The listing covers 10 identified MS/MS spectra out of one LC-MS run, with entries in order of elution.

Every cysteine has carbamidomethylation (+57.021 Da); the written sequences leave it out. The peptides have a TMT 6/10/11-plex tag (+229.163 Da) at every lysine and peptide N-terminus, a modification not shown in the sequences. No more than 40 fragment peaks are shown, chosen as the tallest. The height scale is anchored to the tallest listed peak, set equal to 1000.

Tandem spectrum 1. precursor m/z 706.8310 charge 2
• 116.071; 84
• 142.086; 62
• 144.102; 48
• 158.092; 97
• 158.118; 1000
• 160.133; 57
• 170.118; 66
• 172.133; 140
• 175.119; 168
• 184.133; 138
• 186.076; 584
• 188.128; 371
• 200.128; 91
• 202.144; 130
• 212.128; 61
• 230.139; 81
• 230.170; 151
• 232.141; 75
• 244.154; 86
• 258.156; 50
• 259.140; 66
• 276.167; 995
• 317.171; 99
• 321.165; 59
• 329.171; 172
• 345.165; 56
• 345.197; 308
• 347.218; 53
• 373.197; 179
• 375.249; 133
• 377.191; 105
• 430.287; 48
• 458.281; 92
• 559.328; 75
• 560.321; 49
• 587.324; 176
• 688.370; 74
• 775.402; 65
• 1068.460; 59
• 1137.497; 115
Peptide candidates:
1. DLETSCSDTR (confidence 99%)
PTMs: only the fixed ones | Mass error: +1.6 ppm | Species: Mus musculus | Order taken from the database: C6-D8
Fragment matches: 175.12 -> y1 +R; 276.17 -> y2 +T; 1068.46 -> y9; 345.20 -> b1 +D; 458.28 -> b2 +L; 587.32 -> b3 +E; 688.37 -> b4 +T; 775.40 -> b5 +S; 1137.50 -> b8 +CSD; 158.09 -> y1-NH3; 258.16 -> y2-H2O; 259.14 -> y2-NH3; 430.29 -> a2; 559.33 -> a3; 230.17 -> tag ion

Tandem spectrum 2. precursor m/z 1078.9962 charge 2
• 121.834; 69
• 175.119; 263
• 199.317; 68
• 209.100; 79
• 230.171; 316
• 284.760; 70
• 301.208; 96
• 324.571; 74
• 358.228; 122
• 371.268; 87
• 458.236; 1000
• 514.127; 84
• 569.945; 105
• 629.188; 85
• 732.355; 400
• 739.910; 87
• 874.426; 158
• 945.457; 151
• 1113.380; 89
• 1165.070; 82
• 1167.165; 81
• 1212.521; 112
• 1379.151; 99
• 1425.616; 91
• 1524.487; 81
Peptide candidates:
1. AGVCDAAAPGEGGGGGADGPER (confidence 90%)
PTMs: only the fixed ones | Mass error: +1.1 ppm | Species: Mus musculus | Order taken from the database: V3-D5, P9-D18, G19-E21
Fragment matches: 175.12 -> y1 +R; 458.24 -> y4 +GPE; 1212.52 -> y14; 1425.62 -> y17 +AAA; 301.21 -> b1 +A; 358.23 -> b2 +G; 732.36 -> b5 +VCD; 874.43 -> b7 +AA; 945.46 -> b8 +A; 230.17 -> tag ion

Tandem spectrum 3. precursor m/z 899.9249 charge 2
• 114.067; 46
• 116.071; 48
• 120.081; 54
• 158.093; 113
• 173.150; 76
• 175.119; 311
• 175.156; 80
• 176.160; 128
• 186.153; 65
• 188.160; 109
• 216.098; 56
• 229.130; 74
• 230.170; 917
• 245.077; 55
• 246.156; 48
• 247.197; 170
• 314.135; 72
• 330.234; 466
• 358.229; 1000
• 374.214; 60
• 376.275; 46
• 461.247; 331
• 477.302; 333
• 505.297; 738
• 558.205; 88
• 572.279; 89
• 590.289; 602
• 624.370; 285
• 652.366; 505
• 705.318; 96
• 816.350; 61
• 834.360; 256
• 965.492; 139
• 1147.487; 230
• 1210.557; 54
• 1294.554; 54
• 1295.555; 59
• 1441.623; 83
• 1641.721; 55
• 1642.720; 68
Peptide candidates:
1. QFFPTDEDESGAAR (confidence 99%)
PTMs: only the fixed ones | Mass error: -1.1 ppm | Species: Mus musculus | Order taken from the database: P4-D6, G11-A12
Fragment matches: 175.12 -> y1 +R; 246.16 -> y2 +A; 374.21 -> y4 +GA; 461.25 -> y5 +S; 590.29 -> y6 +E; 705.32 -> y7 +D; 834.36 -> y8 +E; 1147.49 -> y11 +PTD; 1294.55 -> y12 +F; 1441.62 -> y13 +F; 358.23 -> b1 +Q; 505.30 -> b2 +F; 652.37 -> b3 +F; 965.49 -> b6 +PTD; 158.09 -> y1-NH3; 229.13 -> y2-NH3; 572.28 -> y6-H2O; 816.35 -> y8-H2O; 330.23 -> a1; 477.30 -> a2; 624.37 -> a3; 216.10 -> internal-SGA; 245.08 -> internal-DE; 314.14 -> internal-PTD; 558.21 -> internal-PTDED; 120.08 -> imm F; 230.17 -> tag ion; 1295.56 -> y12 isotope

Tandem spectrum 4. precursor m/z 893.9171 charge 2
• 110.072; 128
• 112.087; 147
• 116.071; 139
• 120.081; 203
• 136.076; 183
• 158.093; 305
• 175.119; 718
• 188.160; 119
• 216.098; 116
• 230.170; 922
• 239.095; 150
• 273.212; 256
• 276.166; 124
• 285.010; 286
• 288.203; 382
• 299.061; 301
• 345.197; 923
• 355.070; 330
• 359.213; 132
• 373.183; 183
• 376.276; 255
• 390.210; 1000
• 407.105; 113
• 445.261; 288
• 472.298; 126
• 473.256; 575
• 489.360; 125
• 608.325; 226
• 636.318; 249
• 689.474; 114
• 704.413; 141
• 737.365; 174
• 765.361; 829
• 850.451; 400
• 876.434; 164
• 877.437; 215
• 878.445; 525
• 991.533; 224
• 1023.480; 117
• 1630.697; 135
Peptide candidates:
1. DQYELLCMDNTR (confidence 99%)
PTMs: only the fixed ones | Mass error: -1.8 ppm | Species: Mus musculus | Order taken from the database: C7-D9
Fragment matches: 175.12 -> y1 +R; 276.17 -> y2 +T; 390.21 -> y3 +N; 345.20 -> b1 +D; 473.26 -> b2 +Q; 636.32 -> b3 +Y; 765.36 -> b4 +E; 878.45 -> b5 +L; 991.53 -> b6 +L; 158.09 -> y1-NH3; 373.18 -> y3-NH3; 445.26 -> a2; 608.33 -> a3; 737.37 -> a4; 850.45 -> a5; 216.10 -> internal-NT; 407.11 -> internal-CMD; 112.09 -> imm R-NH3; 136.08 -> imm Y; 230.17 -> tag ion

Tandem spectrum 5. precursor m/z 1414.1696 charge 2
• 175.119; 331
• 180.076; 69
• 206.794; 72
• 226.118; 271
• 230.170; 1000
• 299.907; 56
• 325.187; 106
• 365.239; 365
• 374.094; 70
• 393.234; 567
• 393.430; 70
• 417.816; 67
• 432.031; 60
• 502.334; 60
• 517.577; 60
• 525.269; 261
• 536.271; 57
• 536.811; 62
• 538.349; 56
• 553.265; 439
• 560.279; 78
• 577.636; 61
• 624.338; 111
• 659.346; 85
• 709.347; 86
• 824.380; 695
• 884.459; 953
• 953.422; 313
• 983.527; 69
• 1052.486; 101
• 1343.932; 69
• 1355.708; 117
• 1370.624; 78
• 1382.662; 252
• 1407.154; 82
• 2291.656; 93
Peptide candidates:
1. YCVGDEVSM(+15.99)ADVCLVPQVANAER (confidence 99%)
PTMs: oxidation on M9 | Mass error: +2.0 ppm | Species: Mus musculus | Order taken from the database: V3-G4, S8-D11, V12-L14, P16-Q17, A19-E22
Fragment matches: 175.12 -> y1 +R; 560.28 -> y5; 659.35 -> y6 +V; 884.46 -> y8 +PQ; 983.53 -> y9 +V; 1355.71 -> y12 +VCL; 393.23 -> b1 +Y; 553.27 -> b2 +C; 709.35 -> b4 +VG; 824.38 -> b5 +D; 953.42 -> b6 +E; 1052.49 -> b7 +V; 365.24 -> a1; 525.27 -> a2; 624.34 -> a3; 226.12 -> internal-PQ; 325.19 -> internal-VPQ; 230.17 -> tag ion

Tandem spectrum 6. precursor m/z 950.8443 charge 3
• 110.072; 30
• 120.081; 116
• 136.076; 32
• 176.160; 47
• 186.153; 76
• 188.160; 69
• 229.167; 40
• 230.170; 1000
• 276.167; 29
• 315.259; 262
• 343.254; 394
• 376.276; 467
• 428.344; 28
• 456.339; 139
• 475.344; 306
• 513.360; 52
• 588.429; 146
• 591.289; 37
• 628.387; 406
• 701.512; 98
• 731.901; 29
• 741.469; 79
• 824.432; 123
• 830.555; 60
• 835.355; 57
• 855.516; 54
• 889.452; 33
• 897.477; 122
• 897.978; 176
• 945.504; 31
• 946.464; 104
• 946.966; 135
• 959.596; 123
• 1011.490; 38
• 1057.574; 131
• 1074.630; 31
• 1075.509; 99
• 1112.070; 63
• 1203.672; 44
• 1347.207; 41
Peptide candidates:
1. ILGDINSDFTRADEDEEIIVK (confidence 99%)
PTMs: only the fixed ones | Mass error: +1.6 ppm | Species: Mus musculus | Order taken from the database: S7-D8, F9-D13
Fragment matches: 376.28 -> y1 +K; 475.34 -> y2 +V; 588.43 -> y3 +I; 701.51 -> y4 +I; 830.56 -> y5 +E; 959.60 -> y6 +E; 1074.63 -> y7 +D; 1203.67 -> y8 +E; 897.48 -> y13(2+); 1112.07 -> y17(2+); 343.25 -> b1 +I; 456.34 -> b2 +L; 513.36 -> b3 +G; 628.39 -> b4 +D; 741.47 -> b5 +I; 855.52 -> b6 +N; 1057.57 -> b8 +SD; 824.43 -> b13(2+); 946.46 -> b15(2+) +ED; 1075.51 -> b17(2+) +EE; 315.26 -> a1; 428.34 -> a2; 120.08 -> imm F; 230.17 -> tag ion; 897.98 -> y13(2+) isotope; 946.97 -> b15(2+) isotope

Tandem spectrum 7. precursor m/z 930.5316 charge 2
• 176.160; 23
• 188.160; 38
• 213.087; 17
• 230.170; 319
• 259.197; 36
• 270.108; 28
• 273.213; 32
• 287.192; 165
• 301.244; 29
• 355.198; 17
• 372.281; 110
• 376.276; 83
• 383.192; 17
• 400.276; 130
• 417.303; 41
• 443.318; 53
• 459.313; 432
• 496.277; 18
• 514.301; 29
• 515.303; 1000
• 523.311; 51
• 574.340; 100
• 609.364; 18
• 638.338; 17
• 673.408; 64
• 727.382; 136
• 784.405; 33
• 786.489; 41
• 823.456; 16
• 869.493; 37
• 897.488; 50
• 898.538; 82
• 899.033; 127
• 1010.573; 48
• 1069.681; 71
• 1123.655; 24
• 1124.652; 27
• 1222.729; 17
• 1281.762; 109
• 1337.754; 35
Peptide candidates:
1. GLDPDGLLLVDM(+15.99)K (confidence 99%)
PTMs: oxidation on M12 | Mass error: +0.4 ppm | Species: Mus musculus | Order taken from the database: P4-D5
Fragment matches: 376.28 -> y1 +K; 523.31 -> y2 +M(+15.99); 638.34 -> y3 +D; 287.19 -> b1 +G; 400.28 -> b2 +L; 515.30 -> b3 +D; 727.38 -> b5 +PD; 784.41 -> b6 +G; 897.49 -> b7 +L; 1010.57 -> b8 +L; 1123.66 -> b9 +L; 1222.73 -> b10 +V; 1337.75 -> b11 +D; 459.31 -> y2-CH4SO; 574.34 -> y3-CH4SO; 673.41 -> y4-CH4SO; 786.49 -> y5-CH4SO; 1069.68 -> y8-CH4SO; 1281.76 -> y10-CH4SO; 259.20 -> a1; 372.28 -> a2; 869.49 -> a7; 898.54 -> parent-CH4SO(2+); 213.09 -> internal-DP; 270.11 -> internal-PDG; 383.19 -> internal-PDGL; 496.28 -> internal-PDGLL; 609.36 -> internal-PDGLLL; 230.17 -> tag ion; 899.03 -> parent-CH4SO(2+) isotope; 1124.65 -> b9 isotope

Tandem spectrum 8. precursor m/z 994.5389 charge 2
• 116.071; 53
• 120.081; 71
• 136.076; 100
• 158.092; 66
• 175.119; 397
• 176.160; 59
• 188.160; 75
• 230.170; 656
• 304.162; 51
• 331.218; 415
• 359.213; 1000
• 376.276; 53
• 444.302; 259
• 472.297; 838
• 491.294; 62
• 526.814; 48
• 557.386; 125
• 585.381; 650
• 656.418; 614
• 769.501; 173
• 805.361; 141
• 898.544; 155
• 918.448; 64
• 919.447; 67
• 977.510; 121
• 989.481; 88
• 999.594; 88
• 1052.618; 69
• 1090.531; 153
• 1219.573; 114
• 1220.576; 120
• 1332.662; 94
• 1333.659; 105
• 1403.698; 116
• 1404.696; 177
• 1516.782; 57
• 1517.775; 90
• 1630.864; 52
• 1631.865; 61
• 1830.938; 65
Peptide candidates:
1. ELLALETALGGQCVER (confidence 99%)
PTMs: only the fixed ones | Mass error: +1.1 ppm | Order taken from the database: G10-V14
Fragment matches: 175.12 -> y1 +R; 304.16 -> y2 +E; 805.36 -> y7; 918.45 -> y8 +L; 989.48 -> y9 +A; 1090.53 -> y10 +T; 1219.57 -> y11 +E; 1332.66 -> y12 +L; 1403.70 -> y13 +A; 1516.78 -> y14 +L; 359.21 -> b1 +E; 472.30 -> b2 +L; 585.38 -> b3 +L; 656.42 -> b4 +A; 769.50 -> b5 +L; 898.54 -> b6 +E; 999.59 -> b7 +T; 158.09 -> y1-NH3; 1052.62 -> b8-H2O; 331.22 -> a1; 444.30 -> a2; 557.39 -> a3; 230.17 -> tag ion; 919.45 -> y8 isotope; 1220.58 -> y11 isotope; 1333.66 -> y12 isotope; 1404.70 -> y13 isotope; 1517.78 -> y14 isotope

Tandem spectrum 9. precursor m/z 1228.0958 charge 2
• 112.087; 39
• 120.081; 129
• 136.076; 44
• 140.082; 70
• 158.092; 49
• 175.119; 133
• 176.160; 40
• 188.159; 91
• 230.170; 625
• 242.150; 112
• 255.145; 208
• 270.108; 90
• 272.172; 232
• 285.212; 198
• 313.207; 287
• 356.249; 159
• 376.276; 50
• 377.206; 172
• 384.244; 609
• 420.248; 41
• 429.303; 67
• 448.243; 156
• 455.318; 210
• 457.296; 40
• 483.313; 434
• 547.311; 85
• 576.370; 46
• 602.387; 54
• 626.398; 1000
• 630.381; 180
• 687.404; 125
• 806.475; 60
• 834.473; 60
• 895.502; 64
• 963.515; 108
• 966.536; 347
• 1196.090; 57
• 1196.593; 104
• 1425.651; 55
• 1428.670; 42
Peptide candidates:
1. M(+15.99)AVFGFEMSEDAGPDGALLPR (confidence 90%)
PTMs: oxidation on M1 | Mass error: +0.3 ppm | Species: Mus musculus | Order taken from the database: F4-E7, M8-D11, G13-D15, G16-L19
Fragment matches: 175.12 -> y1 +R; 272.17 -> y2 +P; 626.40 -> y6; 895.50 -> y9 +GPD; 966.54 -> y10 +A; 1428.67 -> y14; 377.21 -> b1 +M(+15.99); 448.24 -> b2 +A; 547.31 -> b3 +V; 158.09 -> y1-NH3; 255.15 -> y2-NH3; 384.24 -> b2-CH4SO; 483.31 -> b3-CH4SO; 630.38 -> b4-CH4SO; 687.40 -> b5-CH4SO; 834.47 -> b6-CH4SO; 963.52 -> b7-CH4SO; 1425.65 -> b11-CH4SO; 420.25 -> a2; 1196.09 -> parent-CH4SO(2+); 242.15 -> internal-GAL; 270.11 -> internal-GPD; 112.09 -> imm R-NH3; 120.08 -> imm F; 230.17 -> tag ion; 1196.59 -> parent-CH4SO(2+) isotope

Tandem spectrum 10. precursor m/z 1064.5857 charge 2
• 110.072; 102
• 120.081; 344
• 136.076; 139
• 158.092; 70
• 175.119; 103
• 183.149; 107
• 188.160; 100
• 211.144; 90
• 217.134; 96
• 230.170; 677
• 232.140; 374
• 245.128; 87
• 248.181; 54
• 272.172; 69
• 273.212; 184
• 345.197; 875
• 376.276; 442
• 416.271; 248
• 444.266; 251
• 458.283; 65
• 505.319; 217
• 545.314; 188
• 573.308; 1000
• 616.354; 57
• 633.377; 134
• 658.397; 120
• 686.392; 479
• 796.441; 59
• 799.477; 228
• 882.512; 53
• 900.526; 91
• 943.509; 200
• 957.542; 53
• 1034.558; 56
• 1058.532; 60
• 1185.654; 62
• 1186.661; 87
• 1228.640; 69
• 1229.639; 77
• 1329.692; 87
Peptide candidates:
1. DVELLTGLDFYQEK (confidence 99%)
PTMs: only the fixed ones | Mass error: +3.0 ppm | Species: Mus musculus | Order taken from the database: none
Fragment matches: 376.28 -> y1 +K; 505.32 -> y2 +E; 633.38 -> y3 +Q; 796.44 -> y4 +Y; 943.51 -> y5 +F; 1058.53 -> y6 +D; 1228.64 -> y8 +GL; 1329.69 -> y9 +T; 345.20 -> b1 +D; 444.27 -> b2 +V; 573.31 -> b3 +E; 686.39 -> b4 +L; 799.48 -> b5 +L; 900.53 -> b6 +T; 957.54 -> b7 +G; 1185.65 -> b9 +LD; 616.35 -> y3-NH3; 882.51 -> b6-H2O; 416.27 -> a2; 545.31 -> a3; 658.40 -> a4; 120.08 -> imm F; 136.08 -> imm Y; 230.17 -> tag ion; 1186.66 -> b9 isotope; 1229.64 -> y8 isotope

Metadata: Species of origin: Mus musculus. Recorded for this sample: strain: C57BL/6 background; material: tibialis anterior muscle; health: mixed: healthy and Duchenne muscular dystrophy models; multiplexed genotypes: wild type, mdx, mdx52 (3 mice each); fraction: IEF fraction 09. Peptides were generated by digestion with trypsin. Note that the data were acquired on Q Exactive with HCD fragmentation.